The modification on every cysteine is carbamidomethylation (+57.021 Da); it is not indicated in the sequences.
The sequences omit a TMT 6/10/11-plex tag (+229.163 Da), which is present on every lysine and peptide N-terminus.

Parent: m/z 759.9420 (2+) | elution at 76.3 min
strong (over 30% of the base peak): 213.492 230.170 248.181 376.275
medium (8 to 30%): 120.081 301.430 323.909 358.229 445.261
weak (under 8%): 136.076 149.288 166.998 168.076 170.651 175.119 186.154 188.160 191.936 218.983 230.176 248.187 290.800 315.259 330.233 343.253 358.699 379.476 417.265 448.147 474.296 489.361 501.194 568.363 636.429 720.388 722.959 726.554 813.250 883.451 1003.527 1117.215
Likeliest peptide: QSFQYFLK
Estimated probability: 0.99
Close rivals: n/a
Formula: C68[13C]8H113N13[15N]2O17; Monoisotopic mass: 1517.8648 Da; Error: +3.1 ppm; Share of listed intensity explained: 43%; Cleavages seen: 6 of 7; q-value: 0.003; Protein: Regulator of G-protein signaling 9 (Rgs9, O54828); Location: 311-318; Protein's organism: Mus musculus
Marked peaks: y1 (376.275); y2 (489.361); y3 (636.429); b1 (358.229); b2 (445.261); b4 (720.388); b5 (883.451); a1 (330.233); a2 (417.265); imm(F) (120.081); imm(Y) (136.076); tag ion (230.170)

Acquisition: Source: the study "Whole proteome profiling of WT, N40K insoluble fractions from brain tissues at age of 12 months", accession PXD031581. Source organism: Mus musculus. Sample conditions: run type: fraction series; material: hippocampus; time: 12 months of age; extract: RIPA-insoluble fraction (8 M urea, 2% SDS); tmt mix: wild type and N40K transgenic; fraction: 32. The digest was prepared with trypsin. Which instrument and fragmentation? Q Exactive HF and HCD.